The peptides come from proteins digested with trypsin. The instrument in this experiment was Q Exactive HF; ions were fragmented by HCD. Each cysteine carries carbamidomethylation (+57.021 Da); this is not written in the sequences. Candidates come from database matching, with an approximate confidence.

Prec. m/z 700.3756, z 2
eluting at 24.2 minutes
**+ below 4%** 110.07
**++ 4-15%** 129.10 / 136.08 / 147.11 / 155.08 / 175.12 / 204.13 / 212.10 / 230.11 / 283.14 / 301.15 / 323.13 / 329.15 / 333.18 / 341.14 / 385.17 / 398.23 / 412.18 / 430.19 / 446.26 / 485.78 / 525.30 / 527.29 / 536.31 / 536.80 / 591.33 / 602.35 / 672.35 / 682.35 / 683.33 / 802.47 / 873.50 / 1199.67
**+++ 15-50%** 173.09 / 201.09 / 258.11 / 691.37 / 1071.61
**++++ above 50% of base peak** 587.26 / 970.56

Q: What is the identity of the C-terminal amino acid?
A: K, that is, lysine.

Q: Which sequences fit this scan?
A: AEGATPATVGVIEGK (prob. 0.99)

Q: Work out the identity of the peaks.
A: 147.11 y1 | 204.13 y2 | 333.18 y3 | 446.26 y4 | 602.35 y6 | 802.47 y8 | 873.50 y9 | 970.56 y10 | 485.78 y10²⁺ | 1071.61 y11 | 536.31 y11²⁺ | 1199.67 y13 | 201.09 b2 | 258.11 b3 | 329.15 b4 | 430.19 b5 | 129.10 y1-H2O | 591.33 y13-H2O²⁺ | 412.18 b5-H2O | 173.09 a2 | 230.11 a3 | 301.15 a4 | 691.37 prec-H2O²⁺

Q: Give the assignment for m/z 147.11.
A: That peak, m/z 147.11, is y1: the last residue (K), charge 1+.

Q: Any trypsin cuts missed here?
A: None.